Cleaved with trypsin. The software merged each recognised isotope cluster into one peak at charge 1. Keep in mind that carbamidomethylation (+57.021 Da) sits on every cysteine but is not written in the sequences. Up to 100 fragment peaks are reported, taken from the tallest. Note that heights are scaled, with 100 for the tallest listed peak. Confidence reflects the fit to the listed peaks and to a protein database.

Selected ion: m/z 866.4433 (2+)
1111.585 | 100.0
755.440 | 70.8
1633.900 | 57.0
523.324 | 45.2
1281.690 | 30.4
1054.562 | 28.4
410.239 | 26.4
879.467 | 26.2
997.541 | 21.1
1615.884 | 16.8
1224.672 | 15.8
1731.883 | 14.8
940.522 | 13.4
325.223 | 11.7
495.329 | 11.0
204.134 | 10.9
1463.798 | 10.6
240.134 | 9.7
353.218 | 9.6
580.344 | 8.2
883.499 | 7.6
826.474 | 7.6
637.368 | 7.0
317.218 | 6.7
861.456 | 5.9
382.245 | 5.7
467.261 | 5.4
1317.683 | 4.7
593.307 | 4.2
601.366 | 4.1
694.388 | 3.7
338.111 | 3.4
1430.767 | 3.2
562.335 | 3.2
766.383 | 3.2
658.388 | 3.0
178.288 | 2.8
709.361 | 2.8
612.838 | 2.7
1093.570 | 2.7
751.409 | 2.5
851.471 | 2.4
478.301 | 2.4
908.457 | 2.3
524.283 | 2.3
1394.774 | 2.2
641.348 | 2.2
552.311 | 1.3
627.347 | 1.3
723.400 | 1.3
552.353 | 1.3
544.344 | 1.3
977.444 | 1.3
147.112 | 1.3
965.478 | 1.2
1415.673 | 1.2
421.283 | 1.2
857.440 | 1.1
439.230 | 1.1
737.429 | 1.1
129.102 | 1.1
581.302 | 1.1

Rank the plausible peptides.
LGS(ph)LGIGGGGGAPGGGGLLGK, very high, 99%

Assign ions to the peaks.
y1 147.112
y2 204.134
y3 317.218
y6 544.344
y7 601.366
y8 658.388
y9 755.440
y10 826.474
y11 883.499
y12 940.522
y13 997.541
y14 1054.562
y15 1111.585
y16 1224.672
y16 2+ 612.838
y17 1281.690
y17 2+ 641.348
y18 1394.774
b3 338.111
b12 977.444
b18 1415.673
y1-H2O 129.102
y19-H3PO4 1463.798
b3-H3PO4 240.134
b4-H3PO4 353.218
b5-H3PO4 410.239
b6-H3PO4 523.324
b7-H3PO4 580.344
b8-H3PO4 637.368
b9-H3PO4 694.388
b10-H3PO4 751.409
b12-H3PO4 879.467
b18-H3PO4 1317.683
b19-H3PO4 1430.767
prec-H2O 2+ 857.440
prec 1731.883
PGGGGL internal 439.230

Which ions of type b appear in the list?
b3, b12 and b18.

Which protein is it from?
non-specific serine/threonine protein kinase (A0A913YCT5), residues 16817 to 16837.